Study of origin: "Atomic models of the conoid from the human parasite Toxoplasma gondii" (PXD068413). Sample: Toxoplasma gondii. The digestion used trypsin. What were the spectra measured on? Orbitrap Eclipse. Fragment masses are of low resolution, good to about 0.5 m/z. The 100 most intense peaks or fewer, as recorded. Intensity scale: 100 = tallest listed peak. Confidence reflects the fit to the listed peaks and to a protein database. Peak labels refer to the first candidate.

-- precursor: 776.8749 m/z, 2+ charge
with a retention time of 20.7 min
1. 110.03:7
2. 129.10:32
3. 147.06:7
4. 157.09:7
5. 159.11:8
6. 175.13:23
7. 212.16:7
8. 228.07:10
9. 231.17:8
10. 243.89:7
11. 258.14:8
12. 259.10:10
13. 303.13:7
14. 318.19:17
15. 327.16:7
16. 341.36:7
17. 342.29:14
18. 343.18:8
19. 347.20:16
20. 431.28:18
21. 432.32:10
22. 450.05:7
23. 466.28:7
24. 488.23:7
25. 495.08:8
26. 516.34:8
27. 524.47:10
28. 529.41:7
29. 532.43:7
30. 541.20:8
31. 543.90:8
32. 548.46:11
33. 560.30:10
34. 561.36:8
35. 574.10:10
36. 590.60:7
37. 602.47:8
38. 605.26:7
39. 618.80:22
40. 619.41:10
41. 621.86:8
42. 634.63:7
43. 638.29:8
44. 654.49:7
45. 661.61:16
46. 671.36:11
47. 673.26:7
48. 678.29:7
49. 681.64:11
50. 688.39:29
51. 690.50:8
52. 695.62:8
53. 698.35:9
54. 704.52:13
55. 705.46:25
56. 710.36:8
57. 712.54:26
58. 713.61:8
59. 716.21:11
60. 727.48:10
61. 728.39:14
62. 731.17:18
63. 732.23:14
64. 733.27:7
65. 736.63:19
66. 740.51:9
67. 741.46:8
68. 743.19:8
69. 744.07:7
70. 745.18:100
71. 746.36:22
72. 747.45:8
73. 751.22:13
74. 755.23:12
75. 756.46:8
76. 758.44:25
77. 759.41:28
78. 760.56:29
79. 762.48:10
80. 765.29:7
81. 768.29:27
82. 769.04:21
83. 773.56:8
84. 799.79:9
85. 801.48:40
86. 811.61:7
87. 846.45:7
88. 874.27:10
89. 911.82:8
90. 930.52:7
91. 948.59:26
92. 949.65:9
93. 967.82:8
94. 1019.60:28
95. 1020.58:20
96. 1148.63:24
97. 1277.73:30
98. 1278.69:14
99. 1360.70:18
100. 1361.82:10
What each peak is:
* 175.13 = y1
* 303.13 = y2
* 431.28 = y3
* 560.30 = y4
* 688.39 = y5
* 801.48 = y6
* 948.59 = y7
* 1019.60 = y8
* 1148.63 = y9
* 1277.73 = y10
* 605.26 = b5
* 157.09 = y1-H2O
* 671.36 = y5-NH3
* 930.52 = y7-H2O
* 258.14 = b2-H2O
* 259.10 = b2-NH3
* 516.34 = b4-H2O
* 1360.70 = b11-H2O
* 949.65 = y7 M+1
* 1020.58 = y8 M+1
* 1278.69 = y10 M+1
* 1361.82 = b11-H2O M+1
Call: KM[+15.9949]EEAFLQEQQR, probability 0.99
Formula: C65H105N19O23S; Calculated monoisotopic mass: 1551.7351 Da; Share of listed intensity explained: 27%; Source protein: Thioredoxin, putative (TGME49_216510, S8EQ99); Protein's organism: Toxoplasma gondii